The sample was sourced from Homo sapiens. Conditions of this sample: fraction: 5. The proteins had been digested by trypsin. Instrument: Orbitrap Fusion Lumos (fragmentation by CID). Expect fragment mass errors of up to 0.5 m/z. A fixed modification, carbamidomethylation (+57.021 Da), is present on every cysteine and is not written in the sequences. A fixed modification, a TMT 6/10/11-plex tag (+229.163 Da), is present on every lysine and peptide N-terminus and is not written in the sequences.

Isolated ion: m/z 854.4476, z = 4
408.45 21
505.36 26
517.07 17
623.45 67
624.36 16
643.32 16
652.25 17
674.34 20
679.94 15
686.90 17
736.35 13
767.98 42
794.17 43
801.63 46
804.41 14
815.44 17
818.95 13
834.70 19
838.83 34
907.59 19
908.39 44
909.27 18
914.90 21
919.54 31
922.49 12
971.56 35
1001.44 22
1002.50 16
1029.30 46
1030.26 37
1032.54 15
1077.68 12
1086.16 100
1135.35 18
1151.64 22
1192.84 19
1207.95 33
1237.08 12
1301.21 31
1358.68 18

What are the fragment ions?
505.36: y2
652.25: y3
815.44: y4
408.45: y4²⁺
1001.44: y6
736.35: y8²⁺
794.17: y9²⁺
907.59: y12²⁺
1029.30: y14²⁺
1135.35: y16²⁺
674.34: b4
919.54: b6
1032.54: b7
623.45: b9²⁺
1358.68: b10
679.94: b10²⁺
801.63: b12²⁺
1207.95: b18²⁺
914.90: b15²⁺ or y20³⁺
1002.50: y6 M+1

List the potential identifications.
EVTDMNLNVINEGGIDKLGEYM(+15.99)EK, 99%

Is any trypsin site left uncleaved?
Yes, 1; the enzyme did not cut after K17.

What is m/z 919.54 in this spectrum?
It is b6 at m/z 919.54: the first 6 residues (EVTDMN), charge 1+.